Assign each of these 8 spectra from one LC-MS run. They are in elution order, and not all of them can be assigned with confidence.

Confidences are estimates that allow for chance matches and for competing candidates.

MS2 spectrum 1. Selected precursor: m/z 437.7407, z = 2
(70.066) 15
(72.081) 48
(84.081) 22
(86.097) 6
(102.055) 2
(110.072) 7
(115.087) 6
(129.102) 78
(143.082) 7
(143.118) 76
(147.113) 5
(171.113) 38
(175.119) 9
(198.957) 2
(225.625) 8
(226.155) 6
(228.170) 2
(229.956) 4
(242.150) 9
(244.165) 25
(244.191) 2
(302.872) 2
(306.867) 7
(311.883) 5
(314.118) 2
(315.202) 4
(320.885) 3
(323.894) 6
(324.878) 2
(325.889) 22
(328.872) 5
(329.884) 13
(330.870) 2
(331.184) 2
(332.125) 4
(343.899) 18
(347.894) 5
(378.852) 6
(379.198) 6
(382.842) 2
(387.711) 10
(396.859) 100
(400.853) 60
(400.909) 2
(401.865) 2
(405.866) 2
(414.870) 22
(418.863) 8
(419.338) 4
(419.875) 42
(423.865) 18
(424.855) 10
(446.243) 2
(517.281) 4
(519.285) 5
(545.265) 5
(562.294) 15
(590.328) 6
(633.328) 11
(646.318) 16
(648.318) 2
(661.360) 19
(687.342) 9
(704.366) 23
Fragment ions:
72.08  V immonium
102.06  E immonium
143.12  a2
171.11  b2
175.12  y1
242.15  b3
545.27  y4-NH3
562.29  y4
633.33  y5
687.34  y6-NH3
704.37  y6
Candidate: AVAASK(+43.01)ER 0.90
Error: +0.0 ppm; Explained intensity: 27%; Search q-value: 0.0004

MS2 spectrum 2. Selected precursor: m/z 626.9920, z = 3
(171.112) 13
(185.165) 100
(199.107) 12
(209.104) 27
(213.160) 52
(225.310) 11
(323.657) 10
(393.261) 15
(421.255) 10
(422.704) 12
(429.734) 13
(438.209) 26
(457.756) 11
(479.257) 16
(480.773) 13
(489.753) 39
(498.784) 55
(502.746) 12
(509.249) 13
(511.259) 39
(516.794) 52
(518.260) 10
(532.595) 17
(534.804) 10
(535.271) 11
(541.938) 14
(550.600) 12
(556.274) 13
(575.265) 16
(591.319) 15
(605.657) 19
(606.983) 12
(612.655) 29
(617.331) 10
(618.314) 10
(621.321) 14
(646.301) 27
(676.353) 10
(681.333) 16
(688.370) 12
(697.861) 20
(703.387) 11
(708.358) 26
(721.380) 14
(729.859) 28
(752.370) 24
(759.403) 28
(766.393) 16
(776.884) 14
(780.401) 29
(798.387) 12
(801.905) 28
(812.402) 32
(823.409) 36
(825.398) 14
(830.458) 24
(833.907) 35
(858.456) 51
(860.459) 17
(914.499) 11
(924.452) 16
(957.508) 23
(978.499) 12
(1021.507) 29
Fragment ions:
185.17  a2
213.16  b2
393.26  a4
421.26  b4
429.73  b8^2+
438.21  HGKD internal
479.26  y9-CH4SO^2+
502.75  y9-NH3^2+
511.26  y9^2+
532.60  y14^3+
556.27  y15^3+
605.66  precursor-CH4SO^3+
617.33  y5-CH4SO
621.32  precursor-NH3^3+
681.33  y5
688.37  y6-CH4SO
697.86  y13-CH4SO^2+
703.39  b7-H2O
729.86  y13^2+
752.37  y6
766.39  y14-CH4SO^2+
798.39  y14^2+
801.91  y15-CH4SO^2+
823.41  y7
825.40  y15-NH3^2+
830.46  a8
833.91  y15^2+
858.46  b8
860.46  y8-CH4SO
924.45  y8
957.51  y9-CH4SO
1021.51  y9
Candidate: VIAHGKDHPTAATK(+43.01)M(+15.99)SR 0.90
Error: +0.6 ppm; Explained intensity: 56%; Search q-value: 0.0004; Protein match: Pyruvate carboxylase, mitochondrial (PC, P11498)

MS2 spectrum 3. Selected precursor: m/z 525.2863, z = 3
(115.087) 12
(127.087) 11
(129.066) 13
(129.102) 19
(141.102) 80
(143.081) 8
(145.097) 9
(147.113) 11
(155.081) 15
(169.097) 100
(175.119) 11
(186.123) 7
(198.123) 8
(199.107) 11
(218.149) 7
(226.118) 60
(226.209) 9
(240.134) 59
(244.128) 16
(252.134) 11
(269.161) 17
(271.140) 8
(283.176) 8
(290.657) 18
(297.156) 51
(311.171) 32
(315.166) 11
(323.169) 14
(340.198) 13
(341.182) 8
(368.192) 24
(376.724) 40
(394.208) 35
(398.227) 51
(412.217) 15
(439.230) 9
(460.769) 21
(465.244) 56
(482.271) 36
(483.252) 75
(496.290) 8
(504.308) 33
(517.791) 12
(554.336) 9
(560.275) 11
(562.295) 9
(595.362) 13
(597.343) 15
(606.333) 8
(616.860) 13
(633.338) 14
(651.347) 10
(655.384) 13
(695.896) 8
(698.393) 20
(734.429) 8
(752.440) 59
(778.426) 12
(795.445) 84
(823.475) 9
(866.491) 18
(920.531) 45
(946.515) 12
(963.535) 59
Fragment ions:
129.07  b2
129.10  y1-H2O
147.11  y1
198.12  a3
218.15  y2
226.12  b3
240.13  APA internal
244.13  AAT internal
269.16  a4
297.16  b4
311.17  APAA internal
315.17  AAAT internal
340.20  a5
341.18  ATAP internal
368.19  b5
398.23  y7^2+
412.22  PAAAT internal
439.23  b6
482.27  y9^2+
483.25  PAAATA internal
517.79  y10^2+
597.34  y5
698.39  y6
778.43  y7-NH3
795.45  y7
866.49  y8
946.52  y9-NH3
963.54  y9
Candidate: GAPAAATAPAPTAHK(+43.01)AK 0.75

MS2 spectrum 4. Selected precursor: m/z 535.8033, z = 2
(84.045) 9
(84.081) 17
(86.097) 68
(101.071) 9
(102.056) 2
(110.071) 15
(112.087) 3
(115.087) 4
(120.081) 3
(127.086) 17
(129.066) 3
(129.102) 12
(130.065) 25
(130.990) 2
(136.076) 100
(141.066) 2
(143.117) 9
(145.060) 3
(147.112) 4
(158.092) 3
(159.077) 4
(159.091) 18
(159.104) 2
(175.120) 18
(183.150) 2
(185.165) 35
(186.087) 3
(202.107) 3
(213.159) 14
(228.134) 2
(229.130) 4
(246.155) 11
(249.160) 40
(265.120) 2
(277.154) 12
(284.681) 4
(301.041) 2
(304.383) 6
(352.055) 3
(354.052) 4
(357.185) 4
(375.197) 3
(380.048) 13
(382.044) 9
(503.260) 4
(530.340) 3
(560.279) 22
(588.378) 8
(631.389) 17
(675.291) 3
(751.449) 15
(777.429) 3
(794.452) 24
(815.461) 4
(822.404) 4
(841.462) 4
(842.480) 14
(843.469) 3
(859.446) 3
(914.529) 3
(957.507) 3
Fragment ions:
86.10  L/I immonium
112.09  R-NH3 immonium
136.08  Y immonium
158.09  y1-NH3
175.12  y1
249.16  a2
265.12  YT internal
277.15  b2
530.34  y4
631.39  y5
777.43  y6-NH3
794.45  y6
957.51  y7
Candidate: LYYTAK(+43.01)LR 0.85
Error: +0.0 ppm; Explained intensity: 45%; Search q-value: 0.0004; Protein match: Dopamine beta-hydroxylase (DBH, P09172)

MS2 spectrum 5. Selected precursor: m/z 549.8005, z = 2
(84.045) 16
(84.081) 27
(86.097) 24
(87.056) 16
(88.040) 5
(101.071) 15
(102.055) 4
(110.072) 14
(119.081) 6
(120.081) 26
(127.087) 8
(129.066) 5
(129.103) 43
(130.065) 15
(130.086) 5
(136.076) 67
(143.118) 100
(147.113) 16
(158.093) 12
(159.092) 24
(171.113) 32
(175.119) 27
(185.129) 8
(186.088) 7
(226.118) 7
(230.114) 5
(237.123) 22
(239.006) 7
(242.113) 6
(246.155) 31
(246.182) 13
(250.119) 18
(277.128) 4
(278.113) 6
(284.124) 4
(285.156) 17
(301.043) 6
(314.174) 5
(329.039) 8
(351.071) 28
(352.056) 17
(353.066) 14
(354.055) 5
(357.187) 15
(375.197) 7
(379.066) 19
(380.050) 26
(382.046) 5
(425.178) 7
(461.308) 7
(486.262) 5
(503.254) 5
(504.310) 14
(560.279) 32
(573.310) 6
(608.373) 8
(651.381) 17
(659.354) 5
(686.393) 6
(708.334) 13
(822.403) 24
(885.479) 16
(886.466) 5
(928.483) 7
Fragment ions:
84.08  K-NH3 immonium
87.06  N immonium
120.08  F immonium
129.10  y1-H2O
130.09  y1-NH3
136.08  Y immonium
143.12  a2
147.11  y1
171.11  b2
246.18  y2
285.16  b3
504.31  y4
651.38  y5
928.48  y7
Candidate: AVNYFSK(+43.01)VK 0.85
Error: -0.5 ppm; Explained intensity: 40%; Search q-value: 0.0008; Protein match: Clathrin heavy chain 1 (CLTC, Q00610)

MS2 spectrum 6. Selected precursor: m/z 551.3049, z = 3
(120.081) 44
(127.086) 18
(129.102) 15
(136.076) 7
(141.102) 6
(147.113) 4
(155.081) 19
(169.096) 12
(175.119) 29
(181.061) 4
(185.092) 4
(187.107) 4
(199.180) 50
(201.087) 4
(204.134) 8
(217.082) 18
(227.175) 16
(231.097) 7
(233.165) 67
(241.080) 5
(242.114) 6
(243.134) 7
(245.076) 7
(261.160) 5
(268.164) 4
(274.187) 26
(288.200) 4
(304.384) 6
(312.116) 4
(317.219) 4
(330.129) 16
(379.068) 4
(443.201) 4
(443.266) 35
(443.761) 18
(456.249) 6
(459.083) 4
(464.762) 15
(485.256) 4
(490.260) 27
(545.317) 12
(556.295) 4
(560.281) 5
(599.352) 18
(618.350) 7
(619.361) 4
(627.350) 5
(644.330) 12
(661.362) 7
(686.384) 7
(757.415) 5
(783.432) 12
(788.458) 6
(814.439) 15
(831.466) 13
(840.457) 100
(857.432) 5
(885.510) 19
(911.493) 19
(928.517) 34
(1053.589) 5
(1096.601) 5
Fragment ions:
175.12  y1
199.18  a2
227.18  b2
268.16  PGI internal
274.19  y2
312.12  EEA-H2O internal
330.13  EEA internal
456.25  y8-NH3^2+
464.76  y8^2+
485.26  b4
490.26  y4
556.30  b5
644.33  y5-NH3
661.36  y5
757.42  y6-NH3
814.44  y7-NH3
831.47  y7
911.49  y8-NH3
928.52  y8
1096.60  y10
Candidate: IIEEAPAPGIK(+43.01)SEVR 0.90
Error: -0.7 ppm; Explained intensity: 36%; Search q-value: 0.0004; Protein match: Methylcrotonoyl-CoA carboxylase subunit alpha, mitochondrial (MCCC1, Q96RQ3)

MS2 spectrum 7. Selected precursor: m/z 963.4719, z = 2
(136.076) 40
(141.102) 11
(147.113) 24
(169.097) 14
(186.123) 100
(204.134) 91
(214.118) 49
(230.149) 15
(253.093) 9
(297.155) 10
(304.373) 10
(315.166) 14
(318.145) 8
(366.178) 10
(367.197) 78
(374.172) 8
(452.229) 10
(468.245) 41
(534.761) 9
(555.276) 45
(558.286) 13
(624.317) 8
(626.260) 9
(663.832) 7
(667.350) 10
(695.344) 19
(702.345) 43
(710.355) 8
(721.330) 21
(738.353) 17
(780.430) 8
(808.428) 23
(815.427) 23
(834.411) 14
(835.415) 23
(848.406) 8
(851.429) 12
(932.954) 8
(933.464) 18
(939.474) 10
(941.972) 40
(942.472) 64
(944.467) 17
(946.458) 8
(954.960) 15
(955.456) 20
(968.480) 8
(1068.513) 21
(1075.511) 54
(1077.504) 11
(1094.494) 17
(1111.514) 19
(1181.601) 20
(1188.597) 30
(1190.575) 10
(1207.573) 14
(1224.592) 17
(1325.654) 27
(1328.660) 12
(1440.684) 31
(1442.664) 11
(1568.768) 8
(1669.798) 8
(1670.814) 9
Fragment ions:
136.08  Y immonium
147.11  y1
186.12  a2
204.13  y2
214.12  b2
253.09  DH internal
297.16  b3-H2O
315.17  b3
366.18  DHI internal
367.20  y3
374.17  IME internal
468.25  y4
555.28  y5
702.35  y6
710.36  a6
721.33  b6-NH3
738.35  b6
815.43  y7
834.41  b7-NH3
848.41  y14-NH3^2+
851.43  b7
944.47  y8
954.96  precursor-NH3^2+
955.46  precursor-NH3^2+ M+1
1075.51  y9
1094.49  b9-NH3
1111.51  b9
1188.60  y10
1207.57  b10-NH3
1224.59  b10
1325.65  y11
1440.68  y12
Candidate: NVTK(+43.01)DHIMEIFSTYGK 0.90
Error: -3.1 ppm; Explained intensity: 67%; Protein match: RNA-binding protein with serine-rich domain 1 (RNPS1, Q15287)

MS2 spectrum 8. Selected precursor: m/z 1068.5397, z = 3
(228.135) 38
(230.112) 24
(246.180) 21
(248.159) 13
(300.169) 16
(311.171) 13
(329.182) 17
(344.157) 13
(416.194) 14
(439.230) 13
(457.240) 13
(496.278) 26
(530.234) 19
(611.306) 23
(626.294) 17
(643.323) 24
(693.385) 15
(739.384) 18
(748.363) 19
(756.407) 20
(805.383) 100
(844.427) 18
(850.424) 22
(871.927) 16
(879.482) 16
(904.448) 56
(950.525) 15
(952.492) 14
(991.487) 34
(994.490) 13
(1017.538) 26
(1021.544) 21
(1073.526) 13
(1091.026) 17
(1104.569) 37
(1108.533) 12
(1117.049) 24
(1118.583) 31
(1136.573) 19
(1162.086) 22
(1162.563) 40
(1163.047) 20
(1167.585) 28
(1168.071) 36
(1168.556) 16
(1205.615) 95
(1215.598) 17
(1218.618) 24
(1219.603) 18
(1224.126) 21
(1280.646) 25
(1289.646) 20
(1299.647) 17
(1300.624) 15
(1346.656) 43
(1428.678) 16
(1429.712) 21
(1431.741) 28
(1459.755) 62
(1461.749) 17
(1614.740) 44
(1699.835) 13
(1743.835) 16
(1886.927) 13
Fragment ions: none
Candidate: no reliable match

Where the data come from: The sample derives from Homo sapiens. The proteins underwent trypsin digestion. Fragmentation: HCD; instrument: Q Exactive HF.